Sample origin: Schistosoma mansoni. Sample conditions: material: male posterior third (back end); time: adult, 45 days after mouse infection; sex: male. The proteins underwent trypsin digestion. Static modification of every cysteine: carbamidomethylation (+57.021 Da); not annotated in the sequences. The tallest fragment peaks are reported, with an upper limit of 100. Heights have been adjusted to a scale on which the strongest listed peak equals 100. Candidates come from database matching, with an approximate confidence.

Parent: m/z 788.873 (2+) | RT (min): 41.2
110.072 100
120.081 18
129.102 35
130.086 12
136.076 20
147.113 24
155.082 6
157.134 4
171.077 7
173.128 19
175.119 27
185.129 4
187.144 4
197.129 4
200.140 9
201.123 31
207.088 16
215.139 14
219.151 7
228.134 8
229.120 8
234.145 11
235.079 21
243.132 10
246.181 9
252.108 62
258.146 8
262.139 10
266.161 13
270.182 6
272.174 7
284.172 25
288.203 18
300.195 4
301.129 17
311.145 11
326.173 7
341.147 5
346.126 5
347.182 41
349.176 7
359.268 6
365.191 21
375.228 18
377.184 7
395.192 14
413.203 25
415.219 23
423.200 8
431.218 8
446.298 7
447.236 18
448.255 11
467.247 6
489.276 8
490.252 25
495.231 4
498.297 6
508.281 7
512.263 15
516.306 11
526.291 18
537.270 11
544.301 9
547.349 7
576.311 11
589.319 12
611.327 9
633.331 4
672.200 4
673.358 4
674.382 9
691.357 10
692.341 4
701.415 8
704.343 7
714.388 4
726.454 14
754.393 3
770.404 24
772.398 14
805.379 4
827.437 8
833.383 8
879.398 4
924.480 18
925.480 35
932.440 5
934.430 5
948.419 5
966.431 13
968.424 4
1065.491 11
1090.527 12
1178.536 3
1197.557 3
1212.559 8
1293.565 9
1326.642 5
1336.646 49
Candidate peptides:
1. HNLFVSSTEDYHK: secure, 99%
PTMs: none | Molecular formula: C70H101N19O23 | Theoretical neutral mass: 1575.7318 Da | Bond coverage: 8 of 12 | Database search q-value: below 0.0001 | Protein match: T-complex protein 1 subunit epsilon (G4VF75) | Precursor neutral mass: 1575.731 Da | Residues whose order the peaks leave open: H1-N2, S7-D10
Fragment matches:
110.07 imm(H)
120.08 imm(F)
129.10 y(1)-H2O
130.09 y(1)-NH3
136.08 imm(Y)
147.11 y(1)
235.08 b(2)-NH3
252.11 b(2)
266.16 y(2)-H2O
284.17 y(2)
346.13 internal TED
347.18 b(3)-H2O
365.19 b(3)
447.24 y(3)
495.23 b(4)-NH3
512.26 b(4)
611.33 b(5)
879.40 y(7)
948.42 y(8)-H2O
966.43 y(8)
1065.49 y(9)
1212.56 y(10)
1293.57 b(11)